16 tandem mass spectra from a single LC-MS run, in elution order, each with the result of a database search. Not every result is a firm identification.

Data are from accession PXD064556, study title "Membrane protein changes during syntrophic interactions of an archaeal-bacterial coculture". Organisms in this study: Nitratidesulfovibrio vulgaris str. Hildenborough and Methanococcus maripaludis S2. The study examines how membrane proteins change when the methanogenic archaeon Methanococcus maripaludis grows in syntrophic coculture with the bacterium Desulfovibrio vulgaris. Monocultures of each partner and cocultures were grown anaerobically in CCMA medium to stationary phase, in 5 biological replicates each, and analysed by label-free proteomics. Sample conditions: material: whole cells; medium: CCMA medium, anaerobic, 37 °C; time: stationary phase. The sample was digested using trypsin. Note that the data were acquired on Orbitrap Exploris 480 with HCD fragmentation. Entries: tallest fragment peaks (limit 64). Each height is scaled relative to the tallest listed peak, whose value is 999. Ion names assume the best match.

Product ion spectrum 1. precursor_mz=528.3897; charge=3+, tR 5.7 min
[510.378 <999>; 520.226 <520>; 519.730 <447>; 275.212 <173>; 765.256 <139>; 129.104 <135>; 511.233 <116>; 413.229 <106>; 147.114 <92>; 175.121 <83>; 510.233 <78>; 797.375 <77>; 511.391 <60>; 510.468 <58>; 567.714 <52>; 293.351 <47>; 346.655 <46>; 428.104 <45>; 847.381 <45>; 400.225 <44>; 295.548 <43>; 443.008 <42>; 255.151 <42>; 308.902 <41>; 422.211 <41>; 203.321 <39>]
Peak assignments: none made
Possible peptides: no confident match

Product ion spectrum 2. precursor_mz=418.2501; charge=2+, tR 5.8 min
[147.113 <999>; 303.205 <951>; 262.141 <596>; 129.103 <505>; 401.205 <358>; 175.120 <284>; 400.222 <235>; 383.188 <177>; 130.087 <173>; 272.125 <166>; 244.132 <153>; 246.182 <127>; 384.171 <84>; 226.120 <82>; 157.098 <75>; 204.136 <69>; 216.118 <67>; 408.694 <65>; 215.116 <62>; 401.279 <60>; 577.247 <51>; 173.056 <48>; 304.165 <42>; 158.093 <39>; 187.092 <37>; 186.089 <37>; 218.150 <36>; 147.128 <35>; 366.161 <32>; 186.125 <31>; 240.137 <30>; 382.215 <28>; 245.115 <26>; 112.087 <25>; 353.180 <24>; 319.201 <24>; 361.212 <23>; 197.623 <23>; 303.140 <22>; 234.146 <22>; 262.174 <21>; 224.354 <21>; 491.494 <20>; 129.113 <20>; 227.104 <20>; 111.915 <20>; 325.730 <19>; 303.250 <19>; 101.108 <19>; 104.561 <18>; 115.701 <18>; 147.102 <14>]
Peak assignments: none made
Possible peptides: unidentified

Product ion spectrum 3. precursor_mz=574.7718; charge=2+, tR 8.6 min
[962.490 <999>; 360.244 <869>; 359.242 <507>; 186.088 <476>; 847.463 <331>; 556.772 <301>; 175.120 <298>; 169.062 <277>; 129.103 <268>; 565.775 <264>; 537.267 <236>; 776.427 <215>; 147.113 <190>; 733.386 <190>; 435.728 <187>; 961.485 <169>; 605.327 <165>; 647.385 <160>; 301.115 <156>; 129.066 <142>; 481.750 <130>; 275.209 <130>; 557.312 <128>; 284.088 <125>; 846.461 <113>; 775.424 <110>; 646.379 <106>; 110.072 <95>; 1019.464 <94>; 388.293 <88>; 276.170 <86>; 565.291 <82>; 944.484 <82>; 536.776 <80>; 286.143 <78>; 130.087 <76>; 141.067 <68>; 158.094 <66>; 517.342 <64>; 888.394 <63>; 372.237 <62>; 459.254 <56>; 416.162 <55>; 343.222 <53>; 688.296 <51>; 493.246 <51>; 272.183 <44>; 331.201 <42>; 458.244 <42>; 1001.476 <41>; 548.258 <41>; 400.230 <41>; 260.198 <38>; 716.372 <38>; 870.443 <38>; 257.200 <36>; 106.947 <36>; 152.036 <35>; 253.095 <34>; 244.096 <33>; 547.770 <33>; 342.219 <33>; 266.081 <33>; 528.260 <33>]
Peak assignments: 110.072: imm(H) | 158.094: y1-NH3 | 175.120: y1 | 276.170: y2 | 416.162: b3 | 435.728: y7²⁺ | 493.246: y8²⁺ | 565.775: parent-H2O²⁺ | 605.327: y5 | 716.372: y6-NH3 | 733.386: y6 | 870.443: y7
Possible peptides:
- YDHQSIETR, high
Molecular formula: C48H73N15O18
Precursor mass error: +2.8 ppm
Cleavages seen: 6 of 8
From protein: Leucine--tRNA ligase (leuS, Q72CT7)
Protein's organism: Nitratidesulfovibrio vulgaris

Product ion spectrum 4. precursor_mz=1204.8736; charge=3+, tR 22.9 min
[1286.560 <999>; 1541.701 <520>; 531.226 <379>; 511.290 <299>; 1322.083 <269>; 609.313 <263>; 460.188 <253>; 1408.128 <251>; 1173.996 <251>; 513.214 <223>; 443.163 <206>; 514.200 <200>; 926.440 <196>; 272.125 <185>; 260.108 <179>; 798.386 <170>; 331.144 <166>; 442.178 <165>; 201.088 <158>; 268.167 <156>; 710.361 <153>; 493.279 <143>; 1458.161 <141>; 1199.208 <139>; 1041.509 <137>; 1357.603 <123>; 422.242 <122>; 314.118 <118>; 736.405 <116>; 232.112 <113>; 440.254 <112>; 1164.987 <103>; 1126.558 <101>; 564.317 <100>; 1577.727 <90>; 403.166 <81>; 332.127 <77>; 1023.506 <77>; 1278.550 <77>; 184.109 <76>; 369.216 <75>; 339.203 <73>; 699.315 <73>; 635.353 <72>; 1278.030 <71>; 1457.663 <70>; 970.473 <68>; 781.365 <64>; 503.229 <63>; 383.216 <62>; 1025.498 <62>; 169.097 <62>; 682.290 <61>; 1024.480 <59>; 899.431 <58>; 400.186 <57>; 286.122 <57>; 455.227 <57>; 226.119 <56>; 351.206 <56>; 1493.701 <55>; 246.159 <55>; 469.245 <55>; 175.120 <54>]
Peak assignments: none made
Possible peptides: no confident match

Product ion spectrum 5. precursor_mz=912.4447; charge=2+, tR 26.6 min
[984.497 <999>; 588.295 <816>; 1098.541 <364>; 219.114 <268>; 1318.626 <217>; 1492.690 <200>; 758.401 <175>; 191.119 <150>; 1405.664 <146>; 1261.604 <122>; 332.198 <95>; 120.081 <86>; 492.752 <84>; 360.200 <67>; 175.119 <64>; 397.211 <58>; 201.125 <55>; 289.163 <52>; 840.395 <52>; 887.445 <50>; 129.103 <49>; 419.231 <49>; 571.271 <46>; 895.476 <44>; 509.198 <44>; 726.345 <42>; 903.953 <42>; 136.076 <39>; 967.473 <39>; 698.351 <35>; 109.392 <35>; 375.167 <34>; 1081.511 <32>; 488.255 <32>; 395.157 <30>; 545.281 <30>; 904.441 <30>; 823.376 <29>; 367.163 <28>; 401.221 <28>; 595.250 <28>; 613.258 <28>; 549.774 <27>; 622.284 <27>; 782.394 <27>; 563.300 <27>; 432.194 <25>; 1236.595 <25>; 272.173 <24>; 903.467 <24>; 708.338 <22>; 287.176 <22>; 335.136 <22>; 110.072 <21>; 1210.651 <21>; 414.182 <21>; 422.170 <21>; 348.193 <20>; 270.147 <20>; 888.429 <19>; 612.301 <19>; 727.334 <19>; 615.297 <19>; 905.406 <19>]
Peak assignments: 120.081: imm(F) | 136.076: imm(Y) | 175.119: y1 | 191.119: a2 | 201.125: internal-IS | 219.114: b2 | 289.163: y2 | 332.198: b3 | 335.136: internal-GYN | 348.193: internal-FIS | 360.200: y3 | 375.167: internal-YNP | 395.157: internal-SSGY | 397.211: internal-PEK(ac) | 401.221: b4-H2O | 414.182: internal-PMAN | 419.231: b4 | 422.170: internal-SGYN | 488.255: b5-H2O | 492.752: y8²⁺ | 549.774: y9²⁺ | 571.271: y5-NH3 | 588.295: y5 | 698.351: a7 | 708.338: b7-H2O | 726.345: b7 | 758.401: y6 | 840.395: b8 | 887.445: y7 | 967.473: y8-NH3 | 984.497: y8 | 1081.511: y9-NH3 | 1098.541: y9 | 1236.595: b11 | 1261.604: y10 | 1318.626: y11 | 1405.664: y12 | 1492.690: y13
Possible peptides:
- AFISSGYNPEK(ac)PMANR, very high
Molecular formula: C80H122N22O25S
Precursor mass error: +4.2 ppm
Cleavages seen: 13 of 15
From protein: Sulfite reductase, dissimilatory-type subunit beta (dsvB, P45575)
Protein's organism: Nitratidesulfovibrio vulgaris

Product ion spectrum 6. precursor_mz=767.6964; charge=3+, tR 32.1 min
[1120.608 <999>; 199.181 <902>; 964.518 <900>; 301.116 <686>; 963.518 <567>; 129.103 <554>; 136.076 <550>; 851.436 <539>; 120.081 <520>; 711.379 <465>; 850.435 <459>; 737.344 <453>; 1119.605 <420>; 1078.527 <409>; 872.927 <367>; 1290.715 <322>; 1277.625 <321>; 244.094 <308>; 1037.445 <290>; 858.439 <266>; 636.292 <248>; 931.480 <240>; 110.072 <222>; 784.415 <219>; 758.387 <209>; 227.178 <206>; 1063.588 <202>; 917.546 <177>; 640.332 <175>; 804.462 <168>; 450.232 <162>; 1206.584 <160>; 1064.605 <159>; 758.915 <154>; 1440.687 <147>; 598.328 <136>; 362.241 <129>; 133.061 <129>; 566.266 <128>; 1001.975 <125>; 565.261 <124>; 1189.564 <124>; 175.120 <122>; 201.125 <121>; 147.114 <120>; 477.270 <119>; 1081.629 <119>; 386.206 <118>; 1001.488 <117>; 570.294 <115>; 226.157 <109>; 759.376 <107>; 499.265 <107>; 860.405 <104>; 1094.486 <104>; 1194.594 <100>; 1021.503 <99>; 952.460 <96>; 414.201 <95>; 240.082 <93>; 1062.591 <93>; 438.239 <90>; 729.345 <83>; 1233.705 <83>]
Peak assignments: none made
Possible peptides: not identified
Some peaks fit a peptide that may have been co-isolated: IIGDNTDMYAQGYFAYDSKK (3+), giving 147.114: y1 | 227.178: b2 | 362.241: y3 | 477.270: y4 | 640.332: y5 | 729.345: b7 | 858.439: y7 | 1021.503: y8 | 1078.527: y9 | 1094.486: b10 | 1206.584: y10 | 1440.687: y12

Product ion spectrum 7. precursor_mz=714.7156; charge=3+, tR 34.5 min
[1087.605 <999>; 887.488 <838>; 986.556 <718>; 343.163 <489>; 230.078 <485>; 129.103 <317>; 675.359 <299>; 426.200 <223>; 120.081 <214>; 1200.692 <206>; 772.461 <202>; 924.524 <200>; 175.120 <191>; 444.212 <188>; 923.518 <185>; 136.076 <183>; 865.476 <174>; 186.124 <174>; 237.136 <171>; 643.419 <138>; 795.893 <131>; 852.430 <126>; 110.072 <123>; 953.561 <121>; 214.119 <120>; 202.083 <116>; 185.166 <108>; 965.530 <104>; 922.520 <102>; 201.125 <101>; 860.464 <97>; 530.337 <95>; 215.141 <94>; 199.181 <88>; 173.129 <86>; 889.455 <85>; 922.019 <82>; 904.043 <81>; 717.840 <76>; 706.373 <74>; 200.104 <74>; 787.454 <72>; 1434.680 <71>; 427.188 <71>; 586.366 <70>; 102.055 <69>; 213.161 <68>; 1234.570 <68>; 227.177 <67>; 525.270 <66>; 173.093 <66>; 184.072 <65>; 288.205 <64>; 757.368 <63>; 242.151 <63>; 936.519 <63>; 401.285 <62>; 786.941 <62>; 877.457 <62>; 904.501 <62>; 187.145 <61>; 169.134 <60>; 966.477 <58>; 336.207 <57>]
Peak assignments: none made
Possible peptides: no confident match

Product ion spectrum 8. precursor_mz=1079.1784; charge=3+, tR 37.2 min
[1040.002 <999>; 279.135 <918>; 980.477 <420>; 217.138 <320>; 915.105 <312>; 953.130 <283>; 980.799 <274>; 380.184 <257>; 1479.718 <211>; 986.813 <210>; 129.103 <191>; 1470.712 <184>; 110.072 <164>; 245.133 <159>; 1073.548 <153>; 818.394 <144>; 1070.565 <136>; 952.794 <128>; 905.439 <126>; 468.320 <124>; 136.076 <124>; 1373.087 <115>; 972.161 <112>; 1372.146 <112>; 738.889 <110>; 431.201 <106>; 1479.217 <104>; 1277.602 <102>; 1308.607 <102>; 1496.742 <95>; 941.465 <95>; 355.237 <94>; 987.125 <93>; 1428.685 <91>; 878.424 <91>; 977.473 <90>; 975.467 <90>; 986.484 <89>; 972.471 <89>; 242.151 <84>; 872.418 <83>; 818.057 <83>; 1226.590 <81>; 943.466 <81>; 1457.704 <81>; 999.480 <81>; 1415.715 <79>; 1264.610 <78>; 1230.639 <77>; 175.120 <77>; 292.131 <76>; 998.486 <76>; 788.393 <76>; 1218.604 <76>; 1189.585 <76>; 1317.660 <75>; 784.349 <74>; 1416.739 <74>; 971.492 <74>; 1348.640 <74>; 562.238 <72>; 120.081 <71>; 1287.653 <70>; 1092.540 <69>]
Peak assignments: none made
Possible peptides: unknown

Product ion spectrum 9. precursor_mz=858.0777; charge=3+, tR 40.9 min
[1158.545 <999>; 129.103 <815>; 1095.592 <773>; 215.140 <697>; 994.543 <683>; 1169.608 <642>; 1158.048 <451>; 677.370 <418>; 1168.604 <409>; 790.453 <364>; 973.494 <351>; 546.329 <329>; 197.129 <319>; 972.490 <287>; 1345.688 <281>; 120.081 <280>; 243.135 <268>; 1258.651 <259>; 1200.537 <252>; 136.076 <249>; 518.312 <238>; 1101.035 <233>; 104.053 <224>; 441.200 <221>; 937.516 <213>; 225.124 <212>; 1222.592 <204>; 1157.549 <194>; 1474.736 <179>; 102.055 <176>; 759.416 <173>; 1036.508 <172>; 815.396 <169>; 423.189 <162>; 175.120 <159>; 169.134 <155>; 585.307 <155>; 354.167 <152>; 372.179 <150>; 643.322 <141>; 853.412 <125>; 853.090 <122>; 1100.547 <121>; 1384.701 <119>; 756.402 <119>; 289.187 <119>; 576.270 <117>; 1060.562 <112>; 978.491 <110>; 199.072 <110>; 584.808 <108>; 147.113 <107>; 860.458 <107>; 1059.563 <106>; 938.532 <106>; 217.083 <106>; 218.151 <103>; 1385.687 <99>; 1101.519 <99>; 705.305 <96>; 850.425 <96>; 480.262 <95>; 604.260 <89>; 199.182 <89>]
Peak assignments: none made
Possible peptides: unidentified

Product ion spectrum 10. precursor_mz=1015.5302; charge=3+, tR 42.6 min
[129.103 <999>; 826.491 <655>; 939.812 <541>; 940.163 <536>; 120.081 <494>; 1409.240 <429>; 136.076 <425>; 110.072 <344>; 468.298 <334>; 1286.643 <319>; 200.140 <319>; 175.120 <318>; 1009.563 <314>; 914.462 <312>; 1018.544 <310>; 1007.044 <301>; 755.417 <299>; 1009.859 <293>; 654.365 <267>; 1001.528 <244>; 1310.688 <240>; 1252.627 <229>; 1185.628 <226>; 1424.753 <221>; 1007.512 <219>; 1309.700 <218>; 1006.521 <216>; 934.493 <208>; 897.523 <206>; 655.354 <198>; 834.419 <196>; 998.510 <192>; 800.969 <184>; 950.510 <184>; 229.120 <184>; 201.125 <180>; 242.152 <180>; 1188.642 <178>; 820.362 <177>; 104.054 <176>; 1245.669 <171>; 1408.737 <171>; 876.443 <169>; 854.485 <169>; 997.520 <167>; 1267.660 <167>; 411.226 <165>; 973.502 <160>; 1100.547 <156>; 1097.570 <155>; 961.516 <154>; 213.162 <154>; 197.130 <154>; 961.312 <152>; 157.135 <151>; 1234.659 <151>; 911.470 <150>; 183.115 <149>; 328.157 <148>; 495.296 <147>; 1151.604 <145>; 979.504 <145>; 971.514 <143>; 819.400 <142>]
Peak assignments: none made
Possible peptides: no peptide assigned

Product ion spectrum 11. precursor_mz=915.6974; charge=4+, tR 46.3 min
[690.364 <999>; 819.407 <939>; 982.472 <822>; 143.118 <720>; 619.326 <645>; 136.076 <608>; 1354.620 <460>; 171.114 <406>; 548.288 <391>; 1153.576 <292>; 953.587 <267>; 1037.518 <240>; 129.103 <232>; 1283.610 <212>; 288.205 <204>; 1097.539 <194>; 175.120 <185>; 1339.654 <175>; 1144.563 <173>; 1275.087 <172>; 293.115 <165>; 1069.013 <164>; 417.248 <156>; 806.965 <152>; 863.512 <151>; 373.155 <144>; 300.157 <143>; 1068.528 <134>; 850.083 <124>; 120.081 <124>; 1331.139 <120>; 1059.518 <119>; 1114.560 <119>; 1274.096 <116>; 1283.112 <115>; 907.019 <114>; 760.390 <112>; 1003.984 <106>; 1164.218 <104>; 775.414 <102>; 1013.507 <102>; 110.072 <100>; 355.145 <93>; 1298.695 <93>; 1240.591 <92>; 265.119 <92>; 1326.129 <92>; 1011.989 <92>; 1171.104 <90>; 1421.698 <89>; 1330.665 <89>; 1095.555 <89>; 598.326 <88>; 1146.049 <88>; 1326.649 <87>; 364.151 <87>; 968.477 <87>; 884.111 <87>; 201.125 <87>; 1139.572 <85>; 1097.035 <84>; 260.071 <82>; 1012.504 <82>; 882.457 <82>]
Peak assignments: none made
Possible peptides: no confident match

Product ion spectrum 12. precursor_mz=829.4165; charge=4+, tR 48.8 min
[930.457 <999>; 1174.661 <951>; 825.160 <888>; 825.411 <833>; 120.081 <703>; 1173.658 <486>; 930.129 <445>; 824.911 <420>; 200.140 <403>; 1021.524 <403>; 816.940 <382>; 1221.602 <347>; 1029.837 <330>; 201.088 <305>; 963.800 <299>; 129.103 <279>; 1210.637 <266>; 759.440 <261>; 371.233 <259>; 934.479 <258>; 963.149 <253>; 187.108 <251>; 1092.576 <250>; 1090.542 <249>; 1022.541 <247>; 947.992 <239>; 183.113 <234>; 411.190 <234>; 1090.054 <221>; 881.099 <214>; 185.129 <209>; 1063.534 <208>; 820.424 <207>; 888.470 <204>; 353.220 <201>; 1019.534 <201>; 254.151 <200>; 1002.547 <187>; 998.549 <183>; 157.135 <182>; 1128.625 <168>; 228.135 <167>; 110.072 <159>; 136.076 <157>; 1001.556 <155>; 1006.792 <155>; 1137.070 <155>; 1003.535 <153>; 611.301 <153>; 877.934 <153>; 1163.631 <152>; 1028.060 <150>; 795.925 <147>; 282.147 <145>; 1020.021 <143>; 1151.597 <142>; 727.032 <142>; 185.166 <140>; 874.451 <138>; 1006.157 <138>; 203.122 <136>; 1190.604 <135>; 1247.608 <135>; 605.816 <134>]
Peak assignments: 110.072: imm(H) | 120.081: imm(F) | 136.076: imm(Y) | 200.140: a2 | 228.135: b2 | 282.147: b3-NH3 | 411.190: b4-NH3 | 727.032: y18³⁺ | 816.940: y14²⁺ | 824.911: parent-H2O⁴⁺ | 825.160: parent-NH3⁴⁺ | 825.411: parent-NH3⁴⁺ M+1 | 874.451: y15²⁺ | 881.099: y22³⁺ | 930.129: y23³⁺ | 930.457: y23³⁺ M+1 | 947.992: y16²⁺ | 963.149: y24³⁺ | 1006.157: y25³⁺ | 1021.524: y17²⁺ | 1029.837: y26³⁺ | 1090.054: y18²⁺ | 1247.608: y21²⁺
Possible peptides:
- QVAEVFFDAEHFFDGYRHNAAYALEVLR, high
Molecular formula: C154H216N40O43
Precursor mass error: +12.8 ppm
Cleavages seen: 11 of 27
From protein: Citramalate synthase (DVU_1914, Q72AS7)
Protein's organism: Nitratidesulfovibrio vulgaris

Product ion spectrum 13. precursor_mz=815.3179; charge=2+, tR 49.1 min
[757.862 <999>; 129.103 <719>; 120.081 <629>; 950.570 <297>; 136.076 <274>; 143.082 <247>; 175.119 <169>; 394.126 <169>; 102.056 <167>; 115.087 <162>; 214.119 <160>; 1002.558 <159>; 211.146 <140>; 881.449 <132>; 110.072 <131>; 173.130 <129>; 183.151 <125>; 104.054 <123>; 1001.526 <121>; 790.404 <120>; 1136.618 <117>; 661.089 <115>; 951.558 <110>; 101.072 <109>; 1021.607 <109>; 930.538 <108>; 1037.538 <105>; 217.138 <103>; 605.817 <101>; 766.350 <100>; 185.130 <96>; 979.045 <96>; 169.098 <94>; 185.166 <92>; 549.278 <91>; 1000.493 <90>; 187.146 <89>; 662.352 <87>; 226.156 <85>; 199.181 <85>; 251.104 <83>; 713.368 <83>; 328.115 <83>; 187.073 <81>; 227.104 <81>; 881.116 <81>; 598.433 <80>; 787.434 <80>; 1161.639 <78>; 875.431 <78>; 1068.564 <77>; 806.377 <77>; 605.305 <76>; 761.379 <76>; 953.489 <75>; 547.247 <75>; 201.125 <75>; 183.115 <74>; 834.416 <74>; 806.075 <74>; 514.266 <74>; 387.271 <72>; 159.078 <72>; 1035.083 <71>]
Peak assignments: none made
Possible peptides: no peptide assigned

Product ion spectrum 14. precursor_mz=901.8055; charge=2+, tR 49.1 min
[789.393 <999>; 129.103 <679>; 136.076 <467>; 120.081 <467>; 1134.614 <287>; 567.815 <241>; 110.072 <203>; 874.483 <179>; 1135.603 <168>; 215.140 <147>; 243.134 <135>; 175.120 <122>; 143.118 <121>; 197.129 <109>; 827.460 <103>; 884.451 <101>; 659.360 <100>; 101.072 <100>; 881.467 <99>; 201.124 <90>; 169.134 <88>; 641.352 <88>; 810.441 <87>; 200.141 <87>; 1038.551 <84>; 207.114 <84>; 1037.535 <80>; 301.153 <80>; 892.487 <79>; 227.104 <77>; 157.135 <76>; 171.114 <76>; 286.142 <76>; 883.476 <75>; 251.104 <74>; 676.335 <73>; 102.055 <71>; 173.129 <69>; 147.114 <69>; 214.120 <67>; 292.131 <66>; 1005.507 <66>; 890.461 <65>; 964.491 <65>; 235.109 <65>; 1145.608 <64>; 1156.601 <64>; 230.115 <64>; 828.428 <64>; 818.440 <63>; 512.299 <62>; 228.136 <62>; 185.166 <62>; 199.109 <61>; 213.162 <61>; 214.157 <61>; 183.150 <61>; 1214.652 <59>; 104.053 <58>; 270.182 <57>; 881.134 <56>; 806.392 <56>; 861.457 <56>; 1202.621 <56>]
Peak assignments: none made
Possible peptides: unidentified

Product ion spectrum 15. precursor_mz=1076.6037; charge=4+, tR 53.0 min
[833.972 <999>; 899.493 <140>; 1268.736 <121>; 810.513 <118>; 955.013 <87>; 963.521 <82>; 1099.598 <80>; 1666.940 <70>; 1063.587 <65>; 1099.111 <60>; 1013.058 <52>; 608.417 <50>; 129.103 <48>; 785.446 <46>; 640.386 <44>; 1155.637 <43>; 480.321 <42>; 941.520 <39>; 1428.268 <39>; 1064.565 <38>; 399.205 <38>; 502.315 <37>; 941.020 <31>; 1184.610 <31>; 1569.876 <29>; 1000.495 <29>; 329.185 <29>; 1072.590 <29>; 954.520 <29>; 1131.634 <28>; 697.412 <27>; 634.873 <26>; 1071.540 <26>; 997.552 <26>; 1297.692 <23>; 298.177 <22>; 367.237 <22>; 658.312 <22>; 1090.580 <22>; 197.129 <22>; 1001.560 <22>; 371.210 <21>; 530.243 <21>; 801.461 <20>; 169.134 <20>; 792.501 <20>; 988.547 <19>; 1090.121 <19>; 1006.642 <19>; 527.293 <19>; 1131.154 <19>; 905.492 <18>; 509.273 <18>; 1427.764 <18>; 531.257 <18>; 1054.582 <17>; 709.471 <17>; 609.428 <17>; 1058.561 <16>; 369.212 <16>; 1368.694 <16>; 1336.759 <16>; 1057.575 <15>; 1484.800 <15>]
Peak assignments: none made
Possible peptides: unassigned

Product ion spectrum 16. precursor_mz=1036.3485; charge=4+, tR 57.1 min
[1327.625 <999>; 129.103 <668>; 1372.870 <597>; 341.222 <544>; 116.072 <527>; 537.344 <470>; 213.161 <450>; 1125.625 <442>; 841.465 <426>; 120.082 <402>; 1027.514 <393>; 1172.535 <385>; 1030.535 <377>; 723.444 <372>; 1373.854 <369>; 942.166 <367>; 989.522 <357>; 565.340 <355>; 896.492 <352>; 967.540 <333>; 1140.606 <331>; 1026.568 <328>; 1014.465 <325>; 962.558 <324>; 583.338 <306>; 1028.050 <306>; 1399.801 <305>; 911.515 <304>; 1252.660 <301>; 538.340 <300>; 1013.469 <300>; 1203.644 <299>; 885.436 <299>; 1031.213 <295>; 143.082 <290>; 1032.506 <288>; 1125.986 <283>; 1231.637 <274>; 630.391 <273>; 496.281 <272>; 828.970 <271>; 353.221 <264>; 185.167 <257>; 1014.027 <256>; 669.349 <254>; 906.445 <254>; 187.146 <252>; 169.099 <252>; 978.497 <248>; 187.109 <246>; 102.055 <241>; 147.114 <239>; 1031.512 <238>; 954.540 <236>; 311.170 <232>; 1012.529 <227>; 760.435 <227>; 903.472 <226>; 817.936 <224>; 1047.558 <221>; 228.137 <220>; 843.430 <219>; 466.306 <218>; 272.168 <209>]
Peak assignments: none made
Possible peptides: not identified